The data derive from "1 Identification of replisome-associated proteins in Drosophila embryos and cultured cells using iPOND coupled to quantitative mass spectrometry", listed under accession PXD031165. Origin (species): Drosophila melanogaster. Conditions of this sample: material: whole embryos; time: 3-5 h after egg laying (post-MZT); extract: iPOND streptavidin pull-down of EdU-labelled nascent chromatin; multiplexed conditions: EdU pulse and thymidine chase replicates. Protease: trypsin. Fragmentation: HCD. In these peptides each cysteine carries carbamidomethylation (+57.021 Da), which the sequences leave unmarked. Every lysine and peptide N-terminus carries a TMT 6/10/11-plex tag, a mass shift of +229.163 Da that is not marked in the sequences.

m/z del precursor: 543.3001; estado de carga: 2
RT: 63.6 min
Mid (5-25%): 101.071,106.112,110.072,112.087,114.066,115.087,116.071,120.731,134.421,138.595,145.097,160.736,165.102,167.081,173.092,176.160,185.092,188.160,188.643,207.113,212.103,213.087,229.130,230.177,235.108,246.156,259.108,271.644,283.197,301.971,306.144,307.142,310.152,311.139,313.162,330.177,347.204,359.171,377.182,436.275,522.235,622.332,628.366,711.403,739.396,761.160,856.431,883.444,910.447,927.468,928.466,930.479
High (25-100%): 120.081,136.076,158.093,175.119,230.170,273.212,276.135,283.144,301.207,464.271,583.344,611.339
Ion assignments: 175.119 -> y1; 246.156 -> y2; 347.204 -> y3; 622.332 -> y5; 301.207 -> b1; 464.271 -> b2; 611.339 -> b3; 739.396 -> b4; 158.093 -> y1-17; 229.130 -> y2-17; 330.177 -> y3-17; 273.212 -> a1; 436.275 -> a2; 583.344 -> a3; 711.403 -> a4; 145.097 -> internal TA-28; 173.092 -> internal TA; 276.135 -> internal FQ; 283.144 -> internal YF-28; 311.139 -> internal YF; 359.171 -> internal FQT-18; 377.182 -> internal FQT; 101.071 -> immonium Q; 112.087 -> immonium R-17; 120.081 -> immonium F; 136.076 -> immonium Y; 230.170 -> intact tag
Putative peptide: AYFQTAR 0.99
Mods: only the fixed ones
Theoretical neutral mass: 1084.5868 Da
Mass error: -1.1 ppm
Bond coverage: 6 of 6
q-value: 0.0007
Protein match: LD24646p (pch2, Q8SX76)
Protein positions: 36-42
Protein's organism: Drosophila melanogaster
Precursor neutral mass: 1084.586 Da
Order not shown by the fragments: none